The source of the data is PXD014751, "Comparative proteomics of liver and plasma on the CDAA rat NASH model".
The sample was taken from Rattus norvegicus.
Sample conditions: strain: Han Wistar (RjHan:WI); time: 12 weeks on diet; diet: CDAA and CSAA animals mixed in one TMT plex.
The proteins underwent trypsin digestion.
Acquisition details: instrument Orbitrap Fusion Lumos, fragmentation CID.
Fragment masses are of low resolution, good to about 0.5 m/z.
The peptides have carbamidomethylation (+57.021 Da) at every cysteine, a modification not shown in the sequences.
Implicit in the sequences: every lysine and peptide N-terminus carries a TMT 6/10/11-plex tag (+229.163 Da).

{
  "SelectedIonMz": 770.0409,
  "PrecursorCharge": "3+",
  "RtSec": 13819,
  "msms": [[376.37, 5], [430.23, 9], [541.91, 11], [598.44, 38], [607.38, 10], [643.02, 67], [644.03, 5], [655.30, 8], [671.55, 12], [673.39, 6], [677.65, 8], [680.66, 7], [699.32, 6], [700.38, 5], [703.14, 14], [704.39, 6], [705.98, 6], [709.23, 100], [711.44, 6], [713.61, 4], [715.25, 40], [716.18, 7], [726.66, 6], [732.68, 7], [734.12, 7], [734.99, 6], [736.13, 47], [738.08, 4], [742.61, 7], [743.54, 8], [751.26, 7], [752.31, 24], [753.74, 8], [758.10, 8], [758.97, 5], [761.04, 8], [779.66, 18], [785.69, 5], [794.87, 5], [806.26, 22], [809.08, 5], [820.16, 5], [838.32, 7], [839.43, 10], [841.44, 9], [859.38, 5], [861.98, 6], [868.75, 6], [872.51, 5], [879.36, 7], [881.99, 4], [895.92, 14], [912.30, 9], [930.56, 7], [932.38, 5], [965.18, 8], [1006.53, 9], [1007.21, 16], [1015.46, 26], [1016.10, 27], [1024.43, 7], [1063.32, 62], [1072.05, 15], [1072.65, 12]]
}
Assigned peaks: y7 (751.26); y8 +S (838.32); y9 +W (1024.43); b2 +AE (430.23); b5 +PPQ (752.31); b6 +C (912.30); b9^2 +TSL (607.38); b10^2 +A (643.02); b11^2 +W (736.13); b12^2 +S (779.66); b14^2 +AD (872.51); b17^2 +GQT (1015.46); b18^2 +L (1072.05); b9-H2O^2 (598.44); b18-H2O^2 (1063.32)
Call: AEPPQCTSLAWSADGQTLF
Posterior probability: 0.90
Also possible: none
PTMs: only the fixed ones | Calculated mass: 2307.1044 Da | Error: -1.5 ppm | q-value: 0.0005 | Measured neutral mass: 2307.101 Da | Peptide ends: one end was not made by the enzyme | Stretches of unproven order: A1-E2, P3-Q5, T7-L9, A13-D14, G15-T17